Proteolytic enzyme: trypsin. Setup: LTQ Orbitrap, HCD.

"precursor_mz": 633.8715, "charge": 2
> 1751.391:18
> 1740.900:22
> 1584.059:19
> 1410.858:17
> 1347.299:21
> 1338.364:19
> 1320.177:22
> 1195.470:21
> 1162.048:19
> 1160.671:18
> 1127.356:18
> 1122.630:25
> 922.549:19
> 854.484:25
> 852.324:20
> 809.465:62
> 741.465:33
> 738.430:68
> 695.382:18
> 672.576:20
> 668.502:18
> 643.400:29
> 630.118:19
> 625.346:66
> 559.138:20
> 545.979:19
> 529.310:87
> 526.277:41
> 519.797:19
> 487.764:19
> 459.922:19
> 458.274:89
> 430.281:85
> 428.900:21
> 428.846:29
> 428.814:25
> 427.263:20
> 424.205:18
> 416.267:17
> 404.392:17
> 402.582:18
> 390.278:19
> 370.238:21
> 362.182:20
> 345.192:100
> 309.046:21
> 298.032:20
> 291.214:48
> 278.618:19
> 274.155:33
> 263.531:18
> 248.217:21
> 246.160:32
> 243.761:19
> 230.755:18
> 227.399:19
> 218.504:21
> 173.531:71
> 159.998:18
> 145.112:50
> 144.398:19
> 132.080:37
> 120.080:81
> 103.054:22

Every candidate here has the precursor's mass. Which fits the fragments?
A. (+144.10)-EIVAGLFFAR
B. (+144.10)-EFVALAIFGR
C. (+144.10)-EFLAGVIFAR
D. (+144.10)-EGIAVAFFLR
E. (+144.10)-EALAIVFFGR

E, which is (+144.10)-EALAIVFFGR. In terms of matched b and y ions, the counts are 2 for A, 1 for B, 2 for C, 1 for D and 10 for E.

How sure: 0.99
Labelled peaks:
mz,ion
345.192,b2
458.274,b3
529.310,b4
430.281,a3
120.080,immonium F
738.430,y6
625.346,y5
809.465,y7
526.277,y4
274.155,b1
741.465,b6
246.160,a1
362.182,y3-NH3
922.549,y8